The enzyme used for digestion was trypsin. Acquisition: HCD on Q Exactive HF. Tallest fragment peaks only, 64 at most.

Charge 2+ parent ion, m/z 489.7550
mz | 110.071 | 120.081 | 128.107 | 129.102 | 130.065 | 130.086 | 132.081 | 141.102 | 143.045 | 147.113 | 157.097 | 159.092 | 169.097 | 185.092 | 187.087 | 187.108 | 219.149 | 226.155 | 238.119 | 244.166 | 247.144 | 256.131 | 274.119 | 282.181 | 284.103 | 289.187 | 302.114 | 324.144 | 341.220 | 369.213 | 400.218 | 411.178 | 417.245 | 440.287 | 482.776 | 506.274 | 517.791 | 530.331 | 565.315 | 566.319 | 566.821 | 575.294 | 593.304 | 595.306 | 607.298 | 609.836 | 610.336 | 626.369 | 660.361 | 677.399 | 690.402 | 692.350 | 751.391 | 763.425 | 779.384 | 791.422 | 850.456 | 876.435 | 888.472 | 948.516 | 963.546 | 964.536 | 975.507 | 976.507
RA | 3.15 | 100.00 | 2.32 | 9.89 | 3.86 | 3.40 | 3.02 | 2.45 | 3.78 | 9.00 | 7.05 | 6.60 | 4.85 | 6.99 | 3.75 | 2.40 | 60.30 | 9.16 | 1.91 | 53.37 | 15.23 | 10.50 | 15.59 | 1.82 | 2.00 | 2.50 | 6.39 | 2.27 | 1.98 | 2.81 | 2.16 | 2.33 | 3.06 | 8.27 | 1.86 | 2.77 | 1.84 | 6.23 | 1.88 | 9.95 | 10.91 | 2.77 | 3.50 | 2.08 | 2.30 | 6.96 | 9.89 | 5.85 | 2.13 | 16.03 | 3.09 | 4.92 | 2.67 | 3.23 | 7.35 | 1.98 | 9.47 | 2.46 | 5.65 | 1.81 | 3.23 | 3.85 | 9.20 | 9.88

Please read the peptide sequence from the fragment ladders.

The neutral mass is 977.495 Da for the 2+ precursor at m/z 489.7550.

y ladder, read from the C-terminal end, beginning with water plus a proton (19.018):
y1 147.113: +128.095 = K
y3 289.187: +142.074 = possibly A + A
y4 417.245: +128.058 = Q
y5 530.331: +113.086 = L/I
y6 677.399: +147.068 = F
Last y ion to whole peptide (MH+): 301.10 = a gap, perhaps D + W

Putting the steps together: (301.10 Da)FLQ(142.074 Da)K. This is not a full sequence. L is written for L/I.

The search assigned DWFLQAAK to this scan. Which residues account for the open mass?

DW accounts for the 301.10 gap (calc. 301.106).
AA accounts for the 142.074 gap (calc. 142.074).
Peptide mass: 977.497 Da (calculated).

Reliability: 99%
Fragment ions: F immonium 120.081, y1-H2O 129.102, y1-NH3 130.086, y1 147.113, W immonium 159.092, a2 274.119, b2-H2O 284.103, y3 289.187, b2 302.114, y4-NH3 400.218, y4 417.245, y5 530.331, internal-WFLQ 575.294, y6 677.399
Further peaks fit a co-eluting peptide: FVSPALSHWPVPK, 3+, precursor 488.94. Ions: y2 244.166, b2 247.144, y4 440.287, y5 626.369, y6 763.425, y7 850.456, y8 963.546